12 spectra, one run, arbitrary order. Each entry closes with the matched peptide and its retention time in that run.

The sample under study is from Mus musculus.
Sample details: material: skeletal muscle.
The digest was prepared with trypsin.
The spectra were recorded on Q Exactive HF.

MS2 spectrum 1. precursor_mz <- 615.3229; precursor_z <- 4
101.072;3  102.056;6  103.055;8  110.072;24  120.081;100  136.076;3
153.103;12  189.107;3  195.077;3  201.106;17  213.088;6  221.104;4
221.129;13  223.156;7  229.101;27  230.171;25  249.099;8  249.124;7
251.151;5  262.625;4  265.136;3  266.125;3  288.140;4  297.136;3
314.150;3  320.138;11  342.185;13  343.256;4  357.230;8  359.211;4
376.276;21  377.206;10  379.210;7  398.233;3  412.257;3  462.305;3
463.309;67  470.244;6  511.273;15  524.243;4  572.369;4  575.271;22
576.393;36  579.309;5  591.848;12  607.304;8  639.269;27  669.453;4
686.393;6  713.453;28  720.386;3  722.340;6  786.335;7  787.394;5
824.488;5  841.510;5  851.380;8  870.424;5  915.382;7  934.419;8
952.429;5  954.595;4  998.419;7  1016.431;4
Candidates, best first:
1. (tmt)-M(ox)M(ox)DFETFLPMLQHISK(tmt) [high]
Peak labels: 101.072 imm(Q) | 102.056 imm(E) | 110.072 imm(H) | 120.081 imm(F) | 201.106 internal PM-CO | 221.129 internal TF-CO | 223.156 y2-H2O(2+) | 229.101 internal PM | 230.171 whole tag | 249.124 internal TF | 251.151 internal HI | 266.125 internal QH | 342.185 internal LPM | 357.230 y4(2+) | 376.276 y1 | 377.206 b1 | 379.210 internal LQH | 412.257 y5-H2O(2+) | 463.309 y2 | 470.244 internal PMLQ | 524.243 b2 | 575.271 b3-CH4SO | 576.393 y3 | 591.848 y8(2+) | 607.304 internal PMLQH | 639.269 b3 | 713.453 y4 | 720.386 internal PMLQHI | 722.340 b4-CH4SO | 786.335 b4 | 824.488 y5-NH3 | 841.510 y5 | 851.380 b5-CH4SO | 915.382 b5 | 952.429 b6-CH4SO | 954.595 y6 | 998.419 b6-H2O | 1016.431 b6
Eluted at 85.7 min

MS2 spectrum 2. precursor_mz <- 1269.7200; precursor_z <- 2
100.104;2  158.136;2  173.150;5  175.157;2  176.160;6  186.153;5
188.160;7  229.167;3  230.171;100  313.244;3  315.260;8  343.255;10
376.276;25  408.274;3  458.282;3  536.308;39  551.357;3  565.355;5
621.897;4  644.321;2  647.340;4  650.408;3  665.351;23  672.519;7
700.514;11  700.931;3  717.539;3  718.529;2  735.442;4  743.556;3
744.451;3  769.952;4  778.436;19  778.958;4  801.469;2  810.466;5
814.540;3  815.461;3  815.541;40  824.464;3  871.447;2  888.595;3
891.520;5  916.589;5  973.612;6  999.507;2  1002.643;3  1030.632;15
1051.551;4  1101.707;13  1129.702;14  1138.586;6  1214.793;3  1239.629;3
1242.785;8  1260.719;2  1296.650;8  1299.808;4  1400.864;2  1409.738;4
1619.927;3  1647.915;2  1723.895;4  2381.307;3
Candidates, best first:
1. (tmt)-LK(tmt)DTGGVLGTSC(cam)ILEC(cam)K(tmt) [high]
Peak labels: 230.171 whole tag | 315.260 a1 | 343.255 b1 | 376.276 y1 | 536.308 y2 | 621.897 b8(2+) | 647.340 y3-H2O | 650.408 b9(2+) | 665.351 y3 | 672.519 a2 | 700.514 b2 | 700.931 b10(2+) | 735.442 b11-H2O(2+) | 744.451 b11(2+) | 778.436 y4 | 815.461 b12-H2O(2+) | 815.541 b3 | 824.464 b12(2+) | 888.595 a4 | 891.520 y5 | 916.589 b4 | 973.612 b5 | 1002.643 a6 | 1030.632 b6 | 1051.551 y6 | 1101.707 a7 | 1129.702 b7 | 1138.586 y7 | 1214.793 a8 | 1239.629 y8 | 1242.785 b8 | 1260.719 prec-H2O(2+) | 1296.650 y9 | 1299.808 b9 | 1400.864 b10 | 1409.738 y10 | 1619.927 a12 | 1647.915 b12 | 1723.895 y14
Eluted at 60.8 min

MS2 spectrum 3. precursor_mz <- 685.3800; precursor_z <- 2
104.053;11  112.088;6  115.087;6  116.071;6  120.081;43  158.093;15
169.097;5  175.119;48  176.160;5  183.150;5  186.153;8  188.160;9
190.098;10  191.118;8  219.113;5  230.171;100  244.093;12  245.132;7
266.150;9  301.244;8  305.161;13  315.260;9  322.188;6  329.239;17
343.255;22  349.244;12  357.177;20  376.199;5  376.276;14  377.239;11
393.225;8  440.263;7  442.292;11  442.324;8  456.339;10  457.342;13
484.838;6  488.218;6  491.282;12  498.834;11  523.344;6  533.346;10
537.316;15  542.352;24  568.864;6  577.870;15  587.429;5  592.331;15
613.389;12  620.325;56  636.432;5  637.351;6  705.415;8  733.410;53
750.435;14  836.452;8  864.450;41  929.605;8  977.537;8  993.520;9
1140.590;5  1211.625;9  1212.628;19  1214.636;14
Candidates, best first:
1. (tmt)-FNELMIAFR [high]
Peak labels: 104.053 imm(M) | 112.088 imm(R-NH3) | 120.081 imm(F) | 158.093 y1-NH3 | 175.119 y1 | 191.118 internal AF-CO | 219.113 internal AF | 230.171 whole tag | 244.093 internal NE | 245.132 internal LM | 305.161 y2-NH3 | 322.188 y2 | 349.244 a1 | 357.177 internal NEL | 376.199 y3-NH3 | 377.239 b1 | 393.225 y3 | 488.218 internal NELM | 491.282 b2 | 592.331 a3 | 620.325 b3 | 637.351 y5 | 705.415 a4 | 733.410 b4 | 750.435 y6 | 836.452 a5 | 864.450 b5 | 977.537 b6 | 993.520 y8
Eluted at 81.7 min

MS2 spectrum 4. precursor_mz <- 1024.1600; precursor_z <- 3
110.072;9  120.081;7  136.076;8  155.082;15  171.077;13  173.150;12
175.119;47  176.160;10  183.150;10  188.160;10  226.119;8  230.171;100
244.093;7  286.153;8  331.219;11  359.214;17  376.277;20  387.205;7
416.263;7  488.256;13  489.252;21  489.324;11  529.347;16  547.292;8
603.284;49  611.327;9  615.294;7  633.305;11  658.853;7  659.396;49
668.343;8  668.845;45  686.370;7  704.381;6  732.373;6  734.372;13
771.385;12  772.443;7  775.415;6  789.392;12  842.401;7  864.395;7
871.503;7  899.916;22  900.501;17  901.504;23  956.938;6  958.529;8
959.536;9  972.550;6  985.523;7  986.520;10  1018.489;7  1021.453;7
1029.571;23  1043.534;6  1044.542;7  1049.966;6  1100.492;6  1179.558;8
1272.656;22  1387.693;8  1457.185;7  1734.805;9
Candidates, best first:
1. (tmt)-EEDFNK(tmt)DMSEDNEGTVNELLQR [fairly high]
Peak labels: 120.081 imm(F) | 175.119 y1 | 230.171 whole tag | 244.093 internal NE | 286.153 y2-NH3 | 331.219 a1 | 359.214 b1 | 416.263 y3 | 488.256 b2 | 529.347 y4 | 603.284 b3 | 611.327 b6(2+) | 668.845 b7(2+) | 734.372 b8(2+) | 842.401 b10(2+) | 864.395 b5 | 871.503 y7 | 899.916 b11(2+) | 956.938 b12(2+) | 972.550 y8 | 1018.489 prec-NH3(3+) | 1021.453 b13(2+) | 1029.571 y9 | 1049.966 b14(2+) | 1100.492 b15(2+) | 1272.656 y11 | 1387.693 y12 | 1734.805 y15
Eluted at 57.7 min

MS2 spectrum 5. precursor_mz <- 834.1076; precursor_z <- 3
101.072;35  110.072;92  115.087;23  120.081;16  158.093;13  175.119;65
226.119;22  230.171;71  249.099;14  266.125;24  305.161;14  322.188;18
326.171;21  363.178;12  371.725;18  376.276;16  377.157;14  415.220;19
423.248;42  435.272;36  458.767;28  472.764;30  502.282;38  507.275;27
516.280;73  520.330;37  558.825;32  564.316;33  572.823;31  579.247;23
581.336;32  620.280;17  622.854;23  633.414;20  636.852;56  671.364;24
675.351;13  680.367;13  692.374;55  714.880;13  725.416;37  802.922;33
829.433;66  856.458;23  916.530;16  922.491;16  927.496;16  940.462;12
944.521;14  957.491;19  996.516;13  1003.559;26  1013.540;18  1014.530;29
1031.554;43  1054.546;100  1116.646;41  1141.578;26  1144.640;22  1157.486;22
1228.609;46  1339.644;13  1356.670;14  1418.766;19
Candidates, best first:
1. (tmt)-IRENMASLQSSPQHQELFR [high]
Peak labels: 101.072 imm(Q) | 110.072 imm(H) | 120.081 imm(F) | 158.093 y1-NH3 | 175.119 y1 | 226.119 internal PQ | 230.171 whole tag | 266.125 internal QH | 305.161 y2-NH3 | 322.188 y2 | 363.178 internal PQH | 371.725 b4(2+) | 415.220 y6(2+) | 435.272 y3 | 472.764 b6(2+) | 507.275 b7-H2O(2+) | 516.280 b7(2+) | 564.316 y4 | 572.823 b8(2+) | 620.280 internal PQHQE | 636.852 b9(2+) | 671.364 b10-H2O(2+) | 675.351 y5-NH3 | 680.367 b10(2+) | 692.374 y5 | 714.880 b11-H2O(2+) | 725.416 b4-NH3 | 829.433 y6 | 856.458 b5-NH3 | 916.530 a6 | 927.496 b6-NH3 | 940.462 y7-NH3 | 944.521 b6 | 957.491 y7 | 1003.559 a7 | 1013.540 b7-H2O | 1014.530 b7-NH3 | 1031.554 b7 | 1054.546 y8 | 1116.646 a8 | 1141.578 y9 | 1144.640 b8 | 1228.609 y10 | 1339.644 y11-NH3 | 1356.670 y11
Eluted at 47.5 min

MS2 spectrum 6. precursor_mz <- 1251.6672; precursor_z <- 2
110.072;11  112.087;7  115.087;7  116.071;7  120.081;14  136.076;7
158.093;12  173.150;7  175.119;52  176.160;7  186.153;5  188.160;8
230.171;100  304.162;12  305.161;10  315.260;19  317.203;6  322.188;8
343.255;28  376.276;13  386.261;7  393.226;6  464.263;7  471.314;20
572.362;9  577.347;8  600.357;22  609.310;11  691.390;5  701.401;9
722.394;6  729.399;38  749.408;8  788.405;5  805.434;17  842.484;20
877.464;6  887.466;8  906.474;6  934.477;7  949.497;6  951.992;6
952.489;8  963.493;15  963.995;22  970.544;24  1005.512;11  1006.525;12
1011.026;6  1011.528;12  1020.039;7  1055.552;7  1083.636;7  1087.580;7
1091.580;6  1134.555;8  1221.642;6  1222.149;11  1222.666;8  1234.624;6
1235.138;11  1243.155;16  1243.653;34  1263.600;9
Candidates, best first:
1. (tmt)-LQEEIQLREEAENNLAAFR [high]
Peak labels: 112.087 imm(R-NH3) | 120.081 imm(F) | 158.093 y1-NH3 | 175.119 y1 | 230.171 whole tag | 305.161 y2-NH3 | 315.260 a1 | 322.188 y2 | 343.255 b1 | 393.226 y3 | 464.263 y4 | 471.314 b2 | 572.362 a3 | 577.347 y5 | 600.357 b3 | 691.390 y6 | 701.401 a4 | 729.399 b4 | 749.408 b10(2+) | 788.405 y7-NH3 | 805.434 y7 | 842.484 b5 | 887.466 y15(2+) | 906.474 b13(2+) | 934.477 y8 | 951.992 y16(2+) | 952.489 y16(2+) 13C | 963.493 b14(2+) | 963.995 b14(2+) 13C | 970.544 b6 | 1005.512 y9 | 1011.026 b15-H2O(2+) | 1011.528 b15-NH3(2+) | 1020.039 b15(2+) | 1055.552 b16(2+) | 1083.636 b7 | 1134.555 y10 | 1243.155 prec-NH3(2+) | 1243.653 prec-NH3(2+) 13C | 1263.600 y11
Eluted at 67.7 min

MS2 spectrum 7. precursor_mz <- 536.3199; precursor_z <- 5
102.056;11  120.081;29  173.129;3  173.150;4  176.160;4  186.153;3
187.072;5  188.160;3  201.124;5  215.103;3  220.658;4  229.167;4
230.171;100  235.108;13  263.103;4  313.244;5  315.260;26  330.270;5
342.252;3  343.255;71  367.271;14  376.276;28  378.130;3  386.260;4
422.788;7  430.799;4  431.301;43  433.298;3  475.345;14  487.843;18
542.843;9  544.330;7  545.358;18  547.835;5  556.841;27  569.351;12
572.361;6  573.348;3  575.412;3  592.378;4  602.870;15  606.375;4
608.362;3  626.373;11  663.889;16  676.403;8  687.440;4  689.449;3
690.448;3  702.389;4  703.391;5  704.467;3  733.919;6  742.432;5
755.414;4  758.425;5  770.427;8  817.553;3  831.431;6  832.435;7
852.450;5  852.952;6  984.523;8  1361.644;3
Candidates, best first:
1. (tmt)-IPEGEK(tmt)VDFDDIQK(tmt)K(tmt) [high]
Peak labels: 102.056 imm(E) | 120.081 imm(F) | 187.072 internal EG | 215.103 internal VD | 230.171 whole tag | 235.108 internal DF-CO | 263.103 internal DF | 315.260 a1 | 343.255 b1 | 367.271 y2(2+) | 376.276 y1 | 378.130 internal DFD | 422.788 y3-NH3(2+) | 431.301 y3(2+) | 487.843 y4(2+) | 544.330 internal GEK(tmt) | 545.358 y5(2+) | 547.835 b6-H2O(2+) | 556.841 b6(2+) | 569.351 b3 | 572.361 internal K(tmt)VD | 602.870 y6(2+) | 606.375 b7(2+) | 608.362 b4-H2O | 626.373 b4 | 663.889 b8(2+) | 676.403 y7(2+) | 733.919 y8(2+) | 755.414 b5 | 770.427 internal PEGEK(tmt) | 852.450 b11(2+) | 852.952 b11(2+) 13C
Eluted at 55.6 min

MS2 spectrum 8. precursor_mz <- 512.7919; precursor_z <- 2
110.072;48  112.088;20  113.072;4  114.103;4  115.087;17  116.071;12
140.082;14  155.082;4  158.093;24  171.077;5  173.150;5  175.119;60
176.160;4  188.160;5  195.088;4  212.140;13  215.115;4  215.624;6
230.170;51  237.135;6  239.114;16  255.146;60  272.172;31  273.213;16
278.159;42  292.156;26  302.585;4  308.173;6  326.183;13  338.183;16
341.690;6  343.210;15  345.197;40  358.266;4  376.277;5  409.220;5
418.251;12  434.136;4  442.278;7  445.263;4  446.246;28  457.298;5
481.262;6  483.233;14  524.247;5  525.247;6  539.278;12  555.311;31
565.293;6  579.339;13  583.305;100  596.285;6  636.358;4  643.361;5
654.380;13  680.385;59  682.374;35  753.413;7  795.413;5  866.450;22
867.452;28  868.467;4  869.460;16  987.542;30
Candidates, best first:
1. (tmt)-DTHVAPR [high]
Peak labels: 110.072 imm(H) | 112.088 imm(R-NH3) | 158.093 y1-NH3 | 175.119 y1 | 230.170 whole tag | 237.135 internal HV | 239.114 internal TH | 255.146 y2-NH3 | 272.172 y2 | 308.173 internal HVA | 326.183 y3-NH3 | 338.183 internal THV | 341.690 b4(2+) | 343.210 y3 | 345.197 b1 | 409.220 internal THVA | 418.251 a2 | 442.278 y4 | 446.246 b2 | 555.311 a3 | 565.293 b3-H2O | 579.339 y5 | 583.305 b3 | 654.380 a4 | 680.385 y6 | 682.374 b4 | 753.413 b5
Eluted at 17.7 min

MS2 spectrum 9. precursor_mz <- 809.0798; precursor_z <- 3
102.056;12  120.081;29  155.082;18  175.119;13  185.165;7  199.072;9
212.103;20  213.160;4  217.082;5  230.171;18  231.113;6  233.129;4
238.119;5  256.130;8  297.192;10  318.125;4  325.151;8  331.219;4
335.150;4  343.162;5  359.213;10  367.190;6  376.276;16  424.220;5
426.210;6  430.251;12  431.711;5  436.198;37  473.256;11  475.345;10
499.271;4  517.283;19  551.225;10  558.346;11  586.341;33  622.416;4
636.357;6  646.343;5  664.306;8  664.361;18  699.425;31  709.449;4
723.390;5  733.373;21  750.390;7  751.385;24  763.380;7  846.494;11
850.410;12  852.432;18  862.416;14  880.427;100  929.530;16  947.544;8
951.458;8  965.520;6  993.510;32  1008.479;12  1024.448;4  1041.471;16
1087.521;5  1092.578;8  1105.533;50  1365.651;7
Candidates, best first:
1. (tmt)-EASFSELVLDPGTSVIDTC(cam)R [high]
Peak labels: 102.056 imm(E) | 120.081 imm(F) | 155.082 internal PG | 175.119 y1 | 185.165 internal LV-CO | 199.072 internal SE-H2O | 213.160 internal LV | 217.082 internal SE | 230.171 whole tag | 238.119 internal PGT-H2O | 256.130 internal PGT | 318.125 y2-NH3 | 331.219 a1 | 335.150 y2 | 343.162 internal PGTS | 359.213 b1 | 430.251 b2 | 436.198 y3 | 499.271 b3-H2O | 517.283 b3 | 551.225 y4 | 646.343 b4-H2O | 664.306 y5 | 723.390 a5 | 733.373 b5-H2O | 751.385 b5 | 763.380 y6 | 850.410 y7 | 852.432 a6 | 862.416 b6-H2O | 880.427 b6 | 951.458 y8 | 965.520 a7 | 993.510 b7 | 1008.479 y9 | 1087.521 y10-H2O | 1092.578 b8 | 1105.533 y10
Eluted at 81.3 min

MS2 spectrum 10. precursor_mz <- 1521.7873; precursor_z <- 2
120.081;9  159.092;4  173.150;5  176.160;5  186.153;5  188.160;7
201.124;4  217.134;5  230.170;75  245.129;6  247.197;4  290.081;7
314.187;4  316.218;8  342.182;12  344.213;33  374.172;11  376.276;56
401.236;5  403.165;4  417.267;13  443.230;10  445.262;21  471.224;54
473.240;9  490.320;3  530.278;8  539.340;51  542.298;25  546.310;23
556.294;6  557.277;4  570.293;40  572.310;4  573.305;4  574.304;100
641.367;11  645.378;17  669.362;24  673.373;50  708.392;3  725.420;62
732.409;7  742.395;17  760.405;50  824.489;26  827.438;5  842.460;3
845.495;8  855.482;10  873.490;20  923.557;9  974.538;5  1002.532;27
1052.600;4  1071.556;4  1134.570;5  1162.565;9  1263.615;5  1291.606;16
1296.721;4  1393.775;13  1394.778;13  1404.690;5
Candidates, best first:
1. (tmt)-NTEVSLEC(cam)ELSGTPPFEVVWYK(tmt) [high]
Peak labels: 120.081 imm(F) | 159.092 imm(W) | 201.124 internal SL | 217.134 internal PF-CO | 230.170 whole tag | 245.129 internal PF | 290.081 internal EC(cam) | 316.218 a1 | 342.182 internal PPF | 344.213 b1 | 374.172 internal PFE | 376.276 y1 | 403.165 internal LEC(cam) | 417.267 a2 | 443.230 internal TPPF | 445.262 b2 | 471.224 internal PPFE | 473.240 internal PFEV | 539.340 y2 | 546.310 a3 | 556.294 b3-H2O | 557.277 b3-NH3 | 570.293 internal PPFEV | 572.310 internal PFEVV | 574.304 b3 | 645.378 a4 | 669.362 internal PPFEVV | 673.373 b4 | 708.392 y3-NH3 | 725.420 y3 | 732.409 a5 | 742.395 b5-H2O | 760.405 b5 | 824.489 y4 | 845.495 a6 | 855.482 b6-H2O | 873.490 b6 | 923.557 y5 | 974.538 a7 | 1002.532 b7 | 1052.600 y6 | 1134.570 a8 | 1162.565 b8 | 1263.615 a9 | 1291.606 b9 | 1296.721 y8 | 1393.775 y9 | 1394.778 y9 13C | 1404.690 b10
Eluted at 91.2 min

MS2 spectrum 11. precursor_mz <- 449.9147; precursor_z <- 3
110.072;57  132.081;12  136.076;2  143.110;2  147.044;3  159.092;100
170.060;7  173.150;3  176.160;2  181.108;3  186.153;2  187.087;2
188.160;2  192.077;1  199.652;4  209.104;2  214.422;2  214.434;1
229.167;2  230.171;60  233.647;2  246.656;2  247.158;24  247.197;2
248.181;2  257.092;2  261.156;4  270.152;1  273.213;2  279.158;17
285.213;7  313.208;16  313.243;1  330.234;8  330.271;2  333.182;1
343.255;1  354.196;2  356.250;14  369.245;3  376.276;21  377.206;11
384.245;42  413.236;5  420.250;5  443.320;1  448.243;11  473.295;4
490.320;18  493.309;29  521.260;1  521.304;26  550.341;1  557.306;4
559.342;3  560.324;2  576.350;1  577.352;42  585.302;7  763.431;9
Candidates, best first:
1. (tmt)-M(ox)AHWSNK(tmt) [high]
Peak labels: 110.072 imm(H) | 159.092 imm(W) | 181.108 internal AH-CO | 209.104 internal AH | 230.171 whole tag | 376.276 y1 | 377.206 b1 | 384.245 b2-CH4SO | 420.250 a2 | 448.243 b2 | 473.295 y2-NH3 | 490.320 y2 | 521.304 b3-CH4SO | 557.306 a3 | 559.342 y3-H2O | 560.324 y3-NH3 | 577.352 y3 | 585.302 b3 | 763.431 y4
Eluted at 22.6 min

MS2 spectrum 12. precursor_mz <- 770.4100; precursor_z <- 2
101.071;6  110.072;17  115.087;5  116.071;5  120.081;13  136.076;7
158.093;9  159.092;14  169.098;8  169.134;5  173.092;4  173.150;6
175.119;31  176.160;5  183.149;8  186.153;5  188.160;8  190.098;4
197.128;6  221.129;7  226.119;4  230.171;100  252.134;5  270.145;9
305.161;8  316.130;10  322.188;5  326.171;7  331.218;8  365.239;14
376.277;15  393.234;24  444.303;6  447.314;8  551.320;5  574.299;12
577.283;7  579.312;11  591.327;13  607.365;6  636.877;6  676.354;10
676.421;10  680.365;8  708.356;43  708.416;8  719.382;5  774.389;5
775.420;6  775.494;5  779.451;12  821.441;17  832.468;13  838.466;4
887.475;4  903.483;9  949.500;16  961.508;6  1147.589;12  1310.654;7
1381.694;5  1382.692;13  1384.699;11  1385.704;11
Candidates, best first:
1. (tmt)-YWEIQPATFR [fairly high]
Peak labels: 101.071 imm(Q) | 120.081 imm(F) | 136.076 imm(Y) | 158.093 y1-NH3 | 159.092 imm(W) | 169.098 internal PA | 173.092 internal AT | 175.119 y1 | 226.119 internal QP | 230.171 whole tag | 252.134 internal PAT-H2O | 270.145 internal PAT | 305.161 y2-NH3 | 316.130 internal WE | 322.188 y2 | 365.239 a1 | 393.234 b1 | 551.320 a2 | 574.299 y9(2+) | 579.312 b2 | 591.327 y5 | 680.365 a3 | 708.356 b3 | 719.382 y6 | 821.441 b4 | 832.468 y7 | 949.500 b5 | 961.508 y8 | 1147.589 y9
Eluted at 64.7 min